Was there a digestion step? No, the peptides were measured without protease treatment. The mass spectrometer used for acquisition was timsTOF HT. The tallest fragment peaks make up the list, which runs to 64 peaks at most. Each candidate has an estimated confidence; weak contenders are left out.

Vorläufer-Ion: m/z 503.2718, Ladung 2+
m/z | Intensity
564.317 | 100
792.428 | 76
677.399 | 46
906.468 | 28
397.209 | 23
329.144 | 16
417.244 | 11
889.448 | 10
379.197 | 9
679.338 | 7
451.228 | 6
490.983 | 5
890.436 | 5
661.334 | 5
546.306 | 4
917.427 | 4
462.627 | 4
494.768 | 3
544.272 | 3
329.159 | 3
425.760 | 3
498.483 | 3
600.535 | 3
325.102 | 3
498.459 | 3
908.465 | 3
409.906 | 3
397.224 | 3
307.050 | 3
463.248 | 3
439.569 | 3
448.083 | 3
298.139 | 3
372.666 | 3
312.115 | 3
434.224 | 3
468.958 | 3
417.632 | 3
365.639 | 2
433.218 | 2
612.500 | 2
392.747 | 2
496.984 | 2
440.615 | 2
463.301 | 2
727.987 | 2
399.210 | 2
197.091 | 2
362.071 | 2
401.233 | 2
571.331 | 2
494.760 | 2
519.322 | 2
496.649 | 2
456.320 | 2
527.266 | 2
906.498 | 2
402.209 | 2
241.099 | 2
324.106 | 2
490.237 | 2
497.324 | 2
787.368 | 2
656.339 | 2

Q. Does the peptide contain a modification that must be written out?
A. No, there is none to report.

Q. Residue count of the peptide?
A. It contains 8 residues.

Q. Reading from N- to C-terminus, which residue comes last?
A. Leucine or isoleucine, written L/I.

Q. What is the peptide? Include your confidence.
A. VNDIFERI, 0.99

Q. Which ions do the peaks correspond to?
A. 197.09 b2-NH3 | 312.12 b3-NH3 | 329.14 b3 | 417.24 y3 | 433.22 int FER | 494.76 prec-NH3^2+ | 546.31 y4-H2O | 564.32 y4 | 677.40 y5 | 792.43 y6 | 889.45 y7-NH3 | 906.47 y7